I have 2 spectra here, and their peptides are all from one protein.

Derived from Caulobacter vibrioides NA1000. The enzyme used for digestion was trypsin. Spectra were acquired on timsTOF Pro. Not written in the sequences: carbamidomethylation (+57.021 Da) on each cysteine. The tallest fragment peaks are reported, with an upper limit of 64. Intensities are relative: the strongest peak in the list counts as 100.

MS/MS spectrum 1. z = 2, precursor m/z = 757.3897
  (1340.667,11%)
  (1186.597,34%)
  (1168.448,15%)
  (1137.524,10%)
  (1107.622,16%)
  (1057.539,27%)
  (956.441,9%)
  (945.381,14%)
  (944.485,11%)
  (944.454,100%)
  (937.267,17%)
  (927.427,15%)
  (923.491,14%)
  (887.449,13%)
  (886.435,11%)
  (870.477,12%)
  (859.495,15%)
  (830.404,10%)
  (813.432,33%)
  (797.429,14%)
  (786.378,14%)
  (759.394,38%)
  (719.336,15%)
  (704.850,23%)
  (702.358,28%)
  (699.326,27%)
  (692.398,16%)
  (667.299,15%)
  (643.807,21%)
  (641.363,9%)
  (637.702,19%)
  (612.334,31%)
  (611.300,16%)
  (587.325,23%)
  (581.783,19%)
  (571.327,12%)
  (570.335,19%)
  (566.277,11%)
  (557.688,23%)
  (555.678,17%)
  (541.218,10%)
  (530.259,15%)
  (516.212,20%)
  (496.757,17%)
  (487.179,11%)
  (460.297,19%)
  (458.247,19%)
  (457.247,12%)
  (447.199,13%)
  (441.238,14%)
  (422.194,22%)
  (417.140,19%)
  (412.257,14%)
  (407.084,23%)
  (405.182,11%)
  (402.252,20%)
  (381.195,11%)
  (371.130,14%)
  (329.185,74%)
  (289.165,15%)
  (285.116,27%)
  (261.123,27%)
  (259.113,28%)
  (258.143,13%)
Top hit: GTVAQINQDGQLNR - near certain, 99%
Annotated peaks:
* 258.143 = b(3)
* 289.165 = y(2)
* 329.185 = b(4)
* 402.252 = y(3)
* 412.257 = int. VAQI
* 457.247 = b(5)
* 570.335 = b(6)
* 587.325 = y(5)
* 702.358 = y(6)
* 830.404 = y(7)
* 927.427 = y(8)-NH3
* 944.454 = y(8)
* 1057.539 = y(9)

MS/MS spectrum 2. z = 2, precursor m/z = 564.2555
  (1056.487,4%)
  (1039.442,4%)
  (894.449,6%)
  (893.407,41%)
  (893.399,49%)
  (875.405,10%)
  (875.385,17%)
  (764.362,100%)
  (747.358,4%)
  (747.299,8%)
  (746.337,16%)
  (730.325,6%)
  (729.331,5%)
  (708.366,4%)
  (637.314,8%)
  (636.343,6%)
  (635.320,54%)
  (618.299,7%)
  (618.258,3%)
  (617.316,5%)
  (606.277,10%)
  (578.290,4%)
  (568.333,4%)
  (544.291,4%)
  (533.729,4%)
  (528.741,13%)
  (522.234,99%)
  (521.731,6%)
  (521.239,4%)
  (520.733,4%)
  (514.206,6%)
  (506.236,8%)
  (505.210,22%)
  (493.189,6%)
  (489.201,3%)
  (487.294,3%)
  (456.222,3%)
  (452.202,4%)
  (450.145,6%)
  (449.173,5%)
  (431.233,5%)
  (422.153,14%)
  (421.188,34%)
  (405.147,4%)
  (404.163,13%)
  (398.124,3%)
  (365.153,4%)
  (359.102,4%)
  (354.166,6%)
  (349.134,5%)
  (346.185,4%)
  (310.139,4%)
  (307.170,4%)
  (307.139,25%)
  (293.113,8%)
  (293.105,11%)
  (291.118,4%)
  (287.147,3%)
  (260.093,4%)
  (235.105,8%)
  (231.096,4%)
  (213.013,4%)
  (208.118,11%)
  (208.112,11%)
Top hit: AYEEITNCK - near certain, 99%
Annotated peaks:
* 235.105 = b(2)
* 293.113 = int. YE
* 307.139 = y(2)
* 404.163 = y(3)-NH3
* 421.188 = y(3)
* 422.153 = int. YEE
* 493.189 = b(4)
* 505.210 = y(4)-NH3
* 522.234 = y(4)
* 528.741 = y(8)^2
* 606.277 = b(5)
* 617.316 = y(5)-H2O
* 618.299 = y(5)-NH3
* 635.320 = y(5)
* 746.337 = y(6)-H2O
* 764.362 = y(6)
* 875.385 = y(7)-H2O
* 893.399 = y(7)
* 1039.442 = y(8)-NH3
* 1056.487 = y(8)

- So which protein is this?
  TonB-dependent outer membrane receptor ChvT (chvT, A0A0H3CCA6).

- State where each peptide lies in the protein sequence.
  GTVAQINQDGQLNR (187-200), AYEEITNCK (592-600).

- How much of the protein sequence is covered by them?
  Coverage = 23/1093 residues = 2%.